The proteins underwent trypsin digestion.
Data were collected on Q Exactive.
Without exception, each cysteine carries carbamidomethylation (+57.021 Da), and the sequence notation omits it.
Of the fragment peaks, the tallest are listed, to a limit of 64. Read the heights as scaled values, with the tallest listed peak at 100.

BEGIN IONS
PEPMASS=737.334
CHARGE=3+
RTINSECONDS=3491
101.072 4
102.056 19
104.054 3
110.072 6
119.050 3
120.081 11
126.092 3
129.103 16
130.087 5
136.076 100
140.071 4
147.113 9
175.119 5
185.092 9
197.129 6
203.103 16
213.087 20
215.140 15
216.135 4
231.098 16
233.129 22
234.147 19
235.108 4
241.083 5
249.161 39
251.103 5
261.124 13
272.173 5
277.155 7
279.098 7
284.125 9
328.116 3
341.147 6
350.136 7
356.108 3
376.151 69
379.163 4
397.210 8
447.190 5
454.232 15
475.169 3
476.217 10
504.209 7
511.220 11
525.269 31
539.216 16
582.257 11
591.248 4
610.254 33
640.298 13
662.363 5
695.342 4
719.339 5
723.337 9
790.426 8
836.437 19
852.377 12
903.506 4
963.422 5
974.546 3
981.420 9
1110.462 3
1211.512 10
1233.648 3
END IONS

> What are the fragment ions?
147.113 y1+ +K, 234.147 y2+ +S, 397.210 y3+ +Y, 454.232 y4+ +G, 525.269 y5+ +A, 640.298 y6+ +D, 852.377 y8+ +DP, 981.420 y9+ +E, 1110.462 y10+ +E, 1211.512 y11+ +T, 277.155 b2+ +LY, 129.103 y1-H2O+, 130.087 y1-NH3+, 216.135 y2-H2O+, 719.339 y7-H2O+, 249.161 a2+, 284.125 internal-PDA, 328.116 internal-DPD, 341.147 internal-PDAG, 350.136 internal-DYA, 376.151 internal-PYD, 379.163 internal-AGYS, 475.169 internal-TEED, 504.209 internal-PDAGY, 539.216 internal-YPYD, 591.248 internal-PDAGYS, 610.254 internal-PYDYA, 723.337 internal-PYDYAI, 102.056 imm E, 136.076 imm Y

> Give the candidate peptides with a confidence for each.
LYPYDYAITEEDPDAGYSK
Estimated confidence: almost certain
Close rivals: none

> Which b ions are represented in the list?
b2.

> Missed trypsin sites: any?
None present.

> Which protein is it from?
5'-nucleotidase, C-terminal domain protein (Modular protein) (FUT82_02800, A0A0B7GW18, Treponema phagedenis), residues 77 to 95.